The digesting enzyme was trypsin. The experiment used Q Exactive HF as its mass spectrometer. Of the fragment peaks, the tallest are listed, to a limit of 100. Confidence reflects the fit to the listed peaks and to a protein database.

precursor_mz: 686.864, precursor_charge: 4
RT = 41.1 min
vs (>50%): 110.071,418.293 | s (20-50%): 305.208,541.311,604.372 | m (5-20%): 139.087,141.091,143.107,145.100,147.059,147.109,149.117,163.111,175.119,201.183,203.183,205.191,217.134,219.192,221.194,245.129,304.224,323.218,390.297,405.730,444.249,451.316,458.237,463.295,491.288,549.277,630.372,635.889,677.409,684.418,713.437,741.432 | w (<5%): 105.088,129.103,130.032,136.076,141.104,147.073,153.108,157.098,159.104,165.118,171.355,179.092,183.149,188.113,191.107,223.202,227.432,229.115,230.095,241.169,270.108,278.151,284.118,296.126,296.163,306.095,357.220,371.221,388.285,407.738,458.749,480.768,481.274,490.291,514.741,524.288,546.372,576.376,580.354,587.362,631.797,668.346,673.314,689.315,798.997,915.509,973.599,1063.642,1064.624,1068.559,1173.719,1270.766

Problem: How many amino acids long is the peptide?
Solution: 18 amino acid residues.

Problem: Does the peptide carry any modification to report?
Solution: Yes. To be listed: an iTRAQ 8-plex tag on the N-terminus, propionamide on C4 and an iTRAQ 8-plex tag on K13.

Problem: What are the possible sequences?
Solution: (itraq8)-WLHC(pam)MTDDPPTVK(itraq8)PPTAR, 0.90

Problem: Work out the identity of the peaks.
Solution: {"175.12": "y1", "444.25": "y4", "541.31": "y5", "973.60": "y6", "1173.72": "y8", "587.36": "y8++", "1270.77": "y9", "635.89": "y9++", "684.42": "y10++", "491.29": "b1", "604.37": "b2", "741.43": "b3", "371.22": "b3++", "458.24": "b4++", "631.80": "b7++", "689.32": "b8++", "524.29": "y5-NH3", "463.30": "a1", "576.38": "a2", "713.44": "a3", "110.07": "imm. H", "305.21": "tag ion"}

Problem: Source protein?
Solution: NADH dehydrogenase [ubiquinone] 1 alpha subcomplex subunit 12 (NDUFA12, A0A8C2XYM5), residues 165 to 182.

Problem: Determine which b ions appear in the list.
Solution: b1, b2, b3, b4, b7 and b8.

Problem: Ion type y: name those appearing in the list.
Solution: y1, y4, y5, y6, y8, y9 and y10.

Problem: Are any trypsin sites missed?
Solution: None present.